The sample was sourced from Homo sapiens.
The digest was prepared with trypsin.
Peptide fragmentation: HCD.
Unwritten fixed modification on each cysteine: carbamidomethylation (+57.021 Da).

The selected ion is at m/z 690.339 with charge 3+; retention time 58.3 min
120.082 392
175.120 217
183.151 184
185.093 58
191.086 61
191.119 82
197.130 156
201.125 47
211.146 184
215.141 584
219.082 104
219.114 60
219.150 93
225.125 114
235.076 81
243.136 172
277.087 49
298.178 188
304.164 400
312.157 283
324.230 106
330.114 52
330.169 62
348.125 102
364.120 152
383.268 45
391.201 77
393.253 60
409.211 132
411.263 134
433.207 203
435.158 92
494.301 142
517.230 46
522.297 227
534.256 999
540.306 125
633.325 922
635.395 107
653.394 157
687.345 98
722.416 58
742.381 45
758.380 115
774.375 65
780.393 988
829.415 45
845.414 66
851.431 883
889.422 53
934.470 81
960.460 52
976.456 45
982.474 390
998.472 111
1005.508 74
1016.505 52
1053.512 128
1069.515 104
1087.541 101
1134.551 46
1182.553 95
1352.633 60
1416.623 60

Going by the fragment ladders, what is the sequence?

Precursor m/z = 690.339, charge = 3+, neutral mass = 2067.995 Da.

y-ion ladder, read starting at the C-terminus, from H2O plus a proton (19.018):
y1 175.120: +156.102 = R
y2 304.164: +129.044 = E
y3 433.207: +129.043 = E
y4 534.256: +101.049 = T
y5 633.325: +99.069 = V
y6 780.393: +147.068 = F
y7 851.431: +71.038 = A
y8 982.474: +131.043 = M
y9 1053.512: +71.038 = A
y10 1182.553: +129.041 = E
y12 1416.623: +234.070 = possibly M(+15.99) + S (order not shown)
What remains between the final y ion and the whole peptide (MH+)? 652.38 = an unresolved gap

b ladder, starting at 1.007 for a proton, read from the N-terminus:
b2 243.136: +242.129 = possibly E + L/I, or K + N (order not shown)
b3 330.169: +87.033 = S
b5 540.306: +210.137 = possibly L/I + P (order not shown)
b6 653.394: +113.088 = L/I
b? 1016.505: +363.111 = an unresolved gap
b? 1087.541: +71.036 = A

Reading, N- to C-terminus: [242.129]S[210.137]L[234.070]EAMAFVTEER (unresolved stretches are given as masses). I and L are not distinguished.

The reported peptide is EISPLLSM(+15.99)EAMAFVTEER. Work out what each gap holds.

242.129 = EI (calculated 242.127)
210.137 = PL (calculated 210.137)
234.070 = SM(+15.99) (calculated 234.067)
Peptide mass: 2067.986 Da (calculated).

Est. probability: 0.99
Fragment annotation: immonium F 120.082, y1 175.120, internal PL-28 183.151, internal SP 185.093, internal AF-28 191.119, internal IS 201.125, internal PL 211.146, a2 215.141, internal AF 219.114, b2-18 225.125, internal SM(+15.99) 235.076, b2 243.136, internal M(+15.99)E 277.087, internal ISP 298.178, y2 304.164, b3-18 312.157, internal PLL 324.230, internal M(+15.99)EA-18 330.114, b3 330.169, internal M(+15.99)EA 348.125, internal SM(+15.99)E 364.120, b4-18 409.211, internal ISPL 411.263, y3 433.207, internal SM(+15.99)EA 435.158, y4-17 517.230, b5-18 522.297, y4 534.256, b5 540.306, y5 633.325, b6 653.394, internal PLLSM(+15.99)E 687.345, b7-18 722.416, y6 780.393, y7 851.431, y8 982.474, b9 1016.505, y9 1053.512, b10 1087.541, y10 1182.553, y12-64 1352.633, y12 1416.623